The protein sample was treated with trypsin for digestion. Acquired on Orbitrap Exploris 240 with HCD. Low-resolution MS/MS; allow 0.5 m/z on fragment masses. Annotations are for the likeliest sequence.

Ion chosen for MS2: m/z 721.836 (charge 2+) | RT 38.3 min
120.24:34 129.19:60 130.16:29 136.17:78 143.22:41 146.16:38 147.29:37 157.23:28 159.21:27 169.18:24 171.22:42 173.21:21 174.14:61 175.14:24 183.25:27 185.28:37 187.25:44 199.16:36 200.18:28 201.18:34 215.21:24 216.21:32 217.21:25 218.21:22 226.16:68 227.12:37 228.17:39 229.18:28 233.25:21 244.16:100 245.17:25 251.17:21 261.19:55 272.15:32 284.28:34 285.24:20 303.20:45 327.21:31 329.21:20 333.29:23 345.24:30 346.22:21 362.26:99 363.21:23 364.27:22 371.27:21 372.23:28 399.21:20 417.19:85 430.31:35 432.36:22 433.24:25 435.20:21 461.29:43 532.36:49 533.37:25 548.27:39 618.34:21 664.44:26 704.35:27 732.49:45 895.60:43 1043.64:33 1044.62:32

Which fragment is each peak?
129.19: y1-18, 136.17: imm. Y, 146.16: a1, 174.14: b1, 261.19: y2, 303.20: b2, 362.26: y3, 363.21: y3 iso1, 399.21: b3-18, 417.19: b3, 461.29: y4, 532.36: y5, 548.27: b4, 732.49: y7, 895.60: y8

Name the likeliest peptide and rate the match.
1. (+42.01)-MENMYSIAVTNK: 99%

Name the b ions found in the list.
b1, b2, b3 and b4.

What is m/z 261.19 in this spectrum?
mz=261.19; ion=y2; description=the last 2 residues (NK), charge 1+

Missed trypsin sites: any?
The peptide contains none.